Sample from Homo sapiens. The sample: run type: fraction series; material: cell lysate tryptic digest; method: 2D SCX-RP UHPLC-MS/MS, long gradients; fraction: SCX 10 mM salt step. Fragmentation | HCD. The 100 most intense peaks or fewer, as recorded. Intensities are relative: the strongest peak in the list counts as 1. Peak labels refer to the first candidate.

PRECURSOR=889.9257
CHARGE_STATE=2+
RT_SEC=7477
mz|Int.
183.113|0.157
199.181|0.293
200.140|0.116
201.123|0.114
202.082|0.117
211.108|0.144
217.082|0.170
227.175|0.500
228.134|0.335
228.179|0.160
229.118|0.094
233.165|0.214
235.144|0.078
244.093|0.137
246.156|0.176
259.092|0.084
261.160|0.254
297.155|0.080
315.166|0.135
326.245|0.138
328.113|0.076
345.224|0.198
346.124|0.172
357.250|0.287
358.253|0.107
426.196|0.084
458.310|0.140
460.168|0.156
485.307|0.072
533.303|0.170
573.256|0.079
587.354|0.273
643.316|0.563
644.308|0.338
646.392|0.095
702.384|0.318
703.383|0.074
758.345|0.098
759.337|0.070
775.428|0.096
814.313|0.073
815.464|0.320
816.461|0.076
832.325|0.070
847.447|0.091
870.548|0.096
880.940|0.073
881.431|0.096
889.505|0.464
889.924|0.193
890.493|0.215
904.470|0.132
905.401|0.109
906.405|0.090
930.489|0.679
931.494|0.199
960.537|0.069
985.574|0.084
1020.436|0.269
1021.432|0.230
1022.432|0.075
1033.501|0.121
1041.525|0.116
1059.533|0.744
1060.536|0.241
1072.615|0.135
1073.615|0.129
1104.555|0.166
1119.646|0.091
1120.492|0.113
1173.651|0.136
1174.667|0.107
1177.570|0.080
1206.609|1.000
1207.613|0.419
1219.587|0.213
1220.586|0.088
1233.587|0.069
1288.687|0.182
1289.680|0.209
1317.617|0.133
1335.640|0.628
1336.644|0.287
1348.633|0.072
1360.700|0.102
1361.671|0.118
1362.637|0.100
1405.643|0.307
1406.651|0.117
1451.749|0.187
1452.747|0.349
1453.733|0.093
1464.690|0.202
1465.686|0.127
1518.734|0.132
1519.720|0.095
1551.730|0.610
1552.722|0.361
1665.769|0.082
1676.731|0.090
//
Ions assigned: y2 +AR = 246.16 | y3 +V = 345.22 | y4 +I = 458.31 | y5 +E = 587.35 | y6 +D = 702.38 | y7 +L = 815.46 | y8 +D = 930.49 | y9 +E = 1059.53 | y10 +F = 1206.61 | y11 +E = 1335.64 | y12 +E = 1464.69 | y13 +S = 1551.73 | y14 +N = 1665.77 | b2 +IN = 228.13 | b3 +S = 315.17 | b5 +EE = 573.26 | y9-H2O = 1041.53 | y11-H2O = 1317.62 | b2-NH3 = 211.11 | b3-H2O = 297.16 | b4-H2O = 426.20 | b7-NH3 = 832.33 | a2 = 200.14 | precursor-H2O^2 = 880.94 | precursor-NH3^2 = 881.43 | precursor^2 = 889.92 | int(DL-CO) = 201.12 | int(NS) = 202.08 | int(SE) = 217.08 | int(DL) = 229.12 | int(EE) = 259.09 | int(SEE-H2O) = 328.11 | int(SEE) = 346.12 | int(NSEE) = 460.17 | y6 M+1 = 703.38 | y7 M+1 = 816.46 | y8 M+1 = 931.49 | y9 M+1 = 1060.54 | y10 M+1 = 1207.61 | y11 M+1 = 1336.64 | y12 M+1 = 1465.69 | y13 M+1 = 1552.72
Best match: INSEEFEDLDEIVAR
Reliability: 0.99
Modifications: none | Calculated mass: 1777.8370 Da | Share of listed intensity explained: 51% | Cleavages seen: 13 of 14 | From protein: Transcription elongation factor SPT6 (SUPT6H, Q7KZ85) | Protein's organism: Homo sapiens | Measured neutral mass: 1777.837 Da | Order not fixed by the main ion series: A14-R15